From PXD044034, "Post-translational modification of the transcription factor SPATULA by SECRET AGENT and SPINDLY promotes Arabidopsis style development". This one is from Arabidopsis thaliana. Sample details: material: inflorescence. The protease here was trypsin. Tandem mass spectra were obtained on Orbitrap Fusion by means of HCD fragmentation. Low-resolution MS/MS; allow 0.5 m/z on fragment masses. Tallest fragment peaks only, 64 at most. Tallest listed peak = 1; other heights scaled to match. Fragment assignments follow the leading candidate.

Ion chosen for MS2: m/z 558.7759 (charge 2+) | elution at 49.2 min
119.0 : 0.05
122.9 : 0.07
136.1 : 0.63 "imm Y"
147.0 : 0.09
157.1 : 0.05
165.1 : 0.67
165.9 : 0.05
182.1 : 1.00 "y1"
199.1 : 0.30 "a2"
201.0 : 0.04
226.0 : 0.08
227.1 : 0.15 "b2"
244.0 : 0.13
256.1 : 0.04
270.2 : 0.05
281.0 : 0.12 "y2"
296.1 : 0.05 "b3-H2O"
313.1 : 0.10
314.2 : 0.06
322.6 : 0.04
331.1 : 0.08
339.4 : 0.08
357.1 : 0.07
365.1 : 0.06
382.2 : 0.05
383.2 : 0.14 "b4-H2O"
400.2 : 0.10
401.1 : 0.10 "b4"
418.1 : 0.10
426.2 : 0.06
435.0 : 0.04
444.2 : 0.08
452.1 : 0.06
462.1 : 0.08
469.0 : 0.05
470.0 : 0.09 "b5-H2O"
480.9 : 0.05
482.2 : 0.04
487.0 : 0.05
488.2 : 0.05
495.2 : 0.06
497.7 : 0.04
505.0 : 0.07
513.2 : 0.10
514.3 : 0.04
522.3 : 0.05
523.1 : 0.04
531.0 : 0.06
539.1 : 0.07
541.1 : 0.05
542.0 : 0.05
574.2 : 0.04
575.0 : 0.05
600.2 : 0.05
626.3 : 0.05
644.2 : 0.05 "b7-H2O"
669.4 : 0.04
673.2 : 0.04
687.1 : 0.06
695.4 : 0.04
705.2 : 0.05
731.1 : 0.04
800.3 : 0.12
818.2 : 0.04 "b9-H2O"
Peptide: LISSSSSSSVY
Reliability: 99%
Next best: -
Formula: C47H77N11O20 | Theoretical neutral mass: 1115.5346 Da | Mass error: +2.3 ppm | Cleavages seen: 4 of 10 | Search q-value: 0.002 | Peptide ends: one end was not made by the enzyme | Order not fixed by the main ion series: none